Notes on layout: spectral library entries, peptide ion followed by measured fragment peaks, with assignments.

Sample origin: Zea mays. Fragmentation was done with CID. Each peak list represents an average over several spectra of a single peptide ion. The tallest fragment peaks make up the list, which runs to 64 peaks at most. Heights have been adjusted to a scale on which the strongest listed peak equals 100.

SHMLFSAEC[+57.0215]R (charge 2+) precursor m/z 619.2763
882.40,100.0 = y7
1013.44,92.0 = y8
769.32,85.9 = y6
622.25,54.2 = y5
356.13,37.1 = b3
469.22,35.4 = b4
225.09,30.5 = b2
575.75,30.3 = y9²⁺
892.45,30.2
563.78,21.7
520.26,19.8
616.28,18.8 = b5
1015.44,16.6
335.15,14.7 = y2
764.40,14.3
535.23,13.4 = y4
993.48,12.2
992.45,12.1
976.47,11.4
571.29,11.4
588.29,11.3 = a5
338.12,10.4 = b3-H2O
1009.51,9.0
610.26,8.9 = parent-H2O²⁺
358.21,8.1
976.44,8.0
1023.44,7.9
1022.51,7.8
1008.50,7.8
1126.56,7.7
753.28,7.6
845.86,7.6
610.80,7.3
441.21,7.1
515.26,7.1
457.68,6.9
822.36,6.7
340.21,6.6
514.31,6.5
875.42,6.5
881.38,6.5
391.20,6.3
454.71,6.2
297.10,6.2
746.38,6.1
217.13,6.1
851.40,6.1
592.75,6.0
557.25,5.9
590.32,5.9
703.34,5.8
624.24,5.8
705.32,5.6
926.34,5.6
562.28,5.6
276.13,5.5
630.36,5.5
520.75,5.5
179.09,5.4
595.83,5.4
479.78,5.3
481.17,5.3
207.11,5.3
324.14,5.1
Confidence: 0.99

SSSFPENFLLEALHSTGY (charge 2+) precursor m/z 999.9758
795.88,100.0 = y14²⁺
391.16,39.1 = b4-H2O
877.39,30.4 = y8
869.91,27.6 = y15²⁺ iso1
869.41,22.6 = y15²⁺
409.17,20.4 = b4
748.36,18.8 = y7
381.17,17.1 = a4
564.24,16.1 = y5
991.46,15.7 = parent-NH3²⁺
787.37,15.4 = y14-NH3²⁺
1122.54,13.7 = b10
990.50,12.3 = y9
898.37,12.1
982.45,11.5
861.33,11.2
1010.49,10.8
677.32,10.5 = y6
628.35,10.1
992.94,9.8
749.31,8.8 = b7
981.02,8.7
722.35,8.6
896.37,8.6 = b8
1188.89,8.6
913.94,8.2
566.24,8.1
866.51,7.7
1242.60,7.7
868.34,7.6
417.17,7.5
1593.76,7.3
715.38,7.3
781.74,7.3
843.41,7.3
873.88,7.3
1364.65,7.3 = y12
663.84,7.1
582.34,6.8
1183.52,6.5
229.07,6.5
373.12,6.5
1591.76,6.5
533.31,6.4
978.04,6.4
788.36,6.3
881.93,6.3
360.17,6.2
633.30,6.2
881.42,6.1
973.43,6.1
990.37,6.1
1004.48,6.1
621.34,6.0
848.79,6.0
1090.58,6.0
1009.46,5.9 = b9
1079.03,5.9
811.38,5.8
892.96,5.8
875.83,5.8
979.90,5.8
722.29,5.7
1109.01,5.7
Confidence: 0.99

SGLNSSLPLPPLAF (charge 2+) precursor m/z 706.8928
544.30,100.0 = y5
869.46,49.0 = b9
659.33,26.0 = b7
754.44,25.0 = y7
641.32,22.5 = b7-H2O
379.23,18.6 = internal PPLA
756.38,15.6 = b8
851.45,13.0 = b9-H2O
642.31,12.6 = b7-H2O iso1
447.25,11.7 = y4
483.76,11.4
624.29,10.4
631.33,9.7 = a7
589.36,9.6 = internal PLPPLA
739.36,9.4
528.23,8.6 = b6-H2O
623.31,8.5
966.51,8.3 = b10
459.21,6.9 = b5
841.47,6.6 = a9
709.38,6.5
532.28,6.3
613.32,6.1
738.36,6.0 = b8-H2O
546.25,6.0 = b6
511.21,6.0
372.18,5.8 = b4
614.31,4.8
728.39,4.6 = a8
1177.65,4.3
Confidence: 0.99

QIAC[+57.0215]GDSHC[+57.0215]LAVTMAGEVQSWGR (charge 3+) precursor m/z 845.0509
918.43,100.0 = y8
989.47,61.0 = y9
633.30,43.0 = y5
698.80,40.6 = b13-NH3²⁺
707.31,38.5 = b13²⁺
732.37,36.5 = y6
808.34,34.1 = b15²⁺
656.78,32.5 = b12²⁺
607.25,31.7 = b11²⁺
698.30,31.2 = b13-H2O²⁺
839.04,31.1 = parent-H2O³⁺
505.24,27.3 = y4
689.79,23.2
861.41,22.2 = y7
1146.49,21.8 = y21²⁺
1120.51,20.9 = y10
764.32,20.1
598.74,19.3 = b11-NH3²⁺
1221.55,19.1 = y11
1196.47,15.1 = b11-NH3
648.27,15.0 = b12-NH3²⁺
611.28,14.5 = y11²⁺
418.21,11.9 = y3
755.31,10.6
Confidence: 0.99